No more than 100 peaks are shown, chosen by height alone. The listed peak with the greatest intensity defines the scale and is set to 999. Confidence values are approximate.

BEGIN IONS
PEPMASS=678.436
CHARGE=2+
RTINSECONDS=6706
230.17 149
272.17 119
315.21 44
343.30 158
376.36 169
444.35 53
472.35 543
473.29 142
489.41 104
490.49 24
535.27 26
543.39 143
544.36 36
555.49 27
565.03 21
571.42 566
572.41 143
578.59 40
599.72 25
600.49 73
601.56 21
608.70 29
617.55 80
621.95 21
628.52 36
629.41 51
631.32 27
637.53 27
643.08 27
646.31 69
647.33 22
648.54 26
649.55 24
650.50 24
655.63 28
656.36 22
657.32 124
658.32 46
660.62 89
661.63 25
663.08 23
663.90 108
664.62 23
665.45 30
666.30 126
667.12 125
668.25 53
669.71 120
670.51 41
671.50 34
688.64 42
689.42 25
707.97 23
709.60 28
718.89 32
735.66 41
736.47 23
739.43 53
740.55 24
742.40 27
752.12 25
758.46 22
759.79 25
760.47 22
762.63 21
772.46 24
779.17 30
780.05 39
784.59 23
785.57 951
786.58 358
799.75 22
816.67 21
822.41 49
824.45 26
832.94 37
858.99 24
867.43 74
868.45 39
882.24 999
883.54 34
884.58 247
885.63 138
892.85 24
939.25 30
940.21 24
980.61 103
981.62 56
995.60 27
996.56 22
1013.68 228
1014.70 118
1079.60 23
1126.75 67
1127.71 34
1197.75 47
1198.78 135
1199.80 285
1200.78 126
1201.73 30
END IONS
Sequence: (tmt)-IEVPAQLK(tmt)
Chance of being right: 99%
Alternative assignments: none
Modified residues: a TMT 6/10/11-plex tag on the N-terminus and a TMT 6/10/11-plex tag on K8 | Chemical formula: C57[13C]8H112N12[15N]2O16 | Explained intensity: 52% | Cleavages seen: 6 of 7 | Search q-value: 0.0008 | From protein: Protein ELYS (AHCTF1, Q8WYP5) | Location: 2134-2141 | Neutral mass: 1354.857 Da | Residues whose order the peaks leave open: P4-A5
Fragment assignments:
315.21,a1+
343.30,b1+
376.36,y1+
444.35,a2+
472.35,b2+
473.29,b2+ isotope
489.41,y2+
490.49,y2+ isotope
543.39,a3+
571.42,b3+
572.41,b3+ isotope
600.49,y3-NH3+
601.56,y3-NH3+ isotope
617.55,y3+
650.50,b4-H2O+
669.71,p-H2O++
739.43,b5+
740.55,b5+ isotope
785.57,y5+
786.58,y5+ isotope
884.58,y6+
885.63,y6+ isotope
980.61,b7+
981.62,b7+ isotope
1013.68,y7+
1014.70,y7+ isotope

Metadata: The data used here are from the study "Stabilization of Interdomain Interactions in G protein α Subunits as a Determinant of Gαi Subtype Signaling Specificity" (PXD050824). The sample comes from Homo sapiens. Digest: trypsin. How were the spectra acquired? On Orbitrap Fusion, using CID. Fragments were measured at unit resolution, so match them within 0.5 m/z.